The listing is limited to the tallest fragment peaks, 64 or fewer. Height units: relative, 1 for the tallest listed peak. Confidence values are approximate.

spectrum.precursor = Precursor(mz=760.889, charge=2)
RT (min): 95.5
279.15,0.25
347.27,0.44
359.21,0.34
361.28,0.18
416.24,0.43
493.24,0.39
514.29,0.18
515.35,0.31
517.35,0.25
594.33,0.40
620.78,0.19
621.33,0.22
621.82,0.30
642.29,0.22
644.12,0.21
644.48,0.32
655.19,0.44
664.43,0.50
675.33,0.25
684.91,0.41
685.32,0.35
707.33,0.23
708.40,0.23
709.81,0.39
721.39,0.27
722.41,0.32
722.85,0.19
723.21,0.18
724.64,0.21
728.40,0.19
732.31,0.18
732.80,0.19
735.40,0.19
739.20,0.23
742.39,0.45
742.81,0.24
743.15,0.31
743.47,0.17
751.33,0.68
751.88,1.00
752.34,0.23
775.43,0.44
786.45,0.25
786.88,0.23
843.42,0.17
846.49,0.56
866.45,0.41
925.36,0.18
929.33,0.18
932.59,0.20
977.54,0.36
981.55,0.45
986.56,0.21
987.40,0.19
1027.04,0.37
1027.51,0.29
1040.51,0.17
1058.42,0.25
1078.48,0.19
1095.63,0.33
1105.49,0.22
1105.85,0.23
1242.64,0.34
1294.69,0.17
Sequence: LLESTMAMEVGALR (confidence 99%)
Modifications: none
Chemical formula: C64H113N17O21S2
Calculated monoisotopic mass: 1519.7738 Da
Bonds covered: 9 of 13
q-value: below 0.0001
Source protein: Calmodulin (AB1Y20_001329, A0AB34KD48)
Taxon: Prymnesium parvum
Labelled peaks: 359.21 y3 +ALR, 416.24 y4 +G, 515.35 y5 +V, 644.48 y6 +E, 775.43 y7 +M, 846.49 y8 +A, 977.54 y9 +M, 1078.48 y10 +T, 1294.69 y12 +ES, 675.33 b6, 1105.49 b10, 728.40 b7-H2O, 751.88 precursor-H2O^2

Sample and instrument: The sample derives from Prymnesium parvum. The sample: strain: 12B1; material: lyophilized cell pellet; extract: tryptic peptides (urea/SDS lysate). Cleaved with trypsin. These are CID spectra acquired on Orbitrap Fusion. Fragment tolerance: 0.5 m/z.